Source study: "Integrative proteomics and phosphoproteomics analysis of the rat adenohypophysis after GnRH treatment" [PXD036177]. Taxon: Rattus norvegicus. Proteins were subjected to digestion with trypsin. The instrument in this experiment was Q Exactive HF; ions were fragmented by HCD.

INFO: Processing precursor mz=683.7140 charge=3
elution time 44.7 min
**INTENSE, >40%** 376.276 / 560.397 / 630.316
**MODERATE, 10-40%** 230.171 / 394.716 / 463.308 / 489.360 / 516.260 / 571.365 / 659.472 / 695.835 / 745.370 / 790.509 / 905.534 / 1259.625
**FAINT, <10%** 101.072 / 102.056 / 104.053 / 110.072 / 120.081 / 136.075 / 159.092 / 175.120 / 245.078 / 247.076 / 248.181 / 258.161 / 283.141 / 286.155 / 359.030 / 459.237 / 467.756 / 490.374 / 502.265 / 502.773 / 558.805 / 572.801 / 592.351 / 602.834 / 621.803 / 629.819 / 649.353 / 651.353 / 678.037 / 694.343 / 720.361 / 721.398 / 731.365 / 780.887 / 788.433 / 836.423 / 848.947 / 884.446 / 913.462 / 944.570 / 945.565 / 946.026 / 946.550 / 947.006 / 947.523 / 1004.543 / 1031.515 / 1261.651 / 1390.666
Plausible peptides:
  (tmt)-RWTDENIDMVALK(tmt) (prob. 99%)
Elemental formula: C85[13C]8H151N21[15N]2O26S
Mass error: +3.5 ppm
Share of listed intensity explained: 72%
Backbone bonds with an ion: 9 of 12
Protein: Cytoplasmic dynein 1 heavy chain 1 (Dync1h1, P38650)
Position in protein: 2842-2854
Neutral mass: 2048.120 Da
Stretches of unproven order: R1-D4
Peak annotations:
630.316	b8++
560.397	y3
376.276	y1
489.360	y2
695.835	b9++
516.260	b6++
659.472	y4
394.716	b4++
790.509	y5
230.171	intact tag
905.534	y6
745.370	b10++
1259.625	b8
1031.515	b6
572.801	b7++
459.237	b5++
780.887	b11++
621.803	b8-NH3++
104.053	Imm-M
102.056	Imm-E
159.092	Imm-W
788.433	b4
1390.666	b9
678.037	parent-NH3+++
247.076	int. DM
245.078	int. DE